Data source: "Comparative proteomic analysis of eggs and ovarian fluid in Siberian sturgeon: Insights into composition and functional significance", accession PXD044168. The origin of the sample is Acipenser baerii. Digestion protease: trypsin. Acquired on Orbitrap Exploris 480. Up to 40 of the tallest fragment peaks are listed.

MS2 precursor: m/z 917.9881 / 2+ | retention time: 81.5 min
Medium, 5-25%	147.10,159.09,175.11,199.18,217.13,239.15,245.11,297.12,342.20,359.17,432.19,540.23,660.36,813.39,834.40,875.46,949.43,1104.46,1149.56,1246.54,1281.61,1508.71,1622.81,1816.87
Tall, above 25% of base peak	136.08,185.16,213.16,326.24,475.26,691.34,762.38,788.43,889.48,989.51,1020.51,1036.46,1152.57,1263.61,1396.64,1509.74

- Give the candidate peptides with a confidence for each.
  LVILDEYNLASEWAAK - 90%

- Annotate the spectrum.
  475.26 y4, 691.34 y6, 762.38 y7, 875.46 y8, 989.51 y9, 1152.57 y10, 1281.61 y11, 1396.64 y12, 1509.74 y13, 1622.81 y14, 213.16 b2, 326.24 b3, 1263.61 y11-H2O, 185.16 a2, 342.20 int ILD, 136.08 Imm-Y, 159.09 Imm-W

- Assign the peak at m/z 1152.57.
  m/z: 1152.57 | Ion: y10 | Description: the last 10 residues (YNLASEWAAK), charge 1+

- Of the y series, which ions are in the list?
  y4, y6, y7, y8, y9, y10, y11, y12, y13 and y14.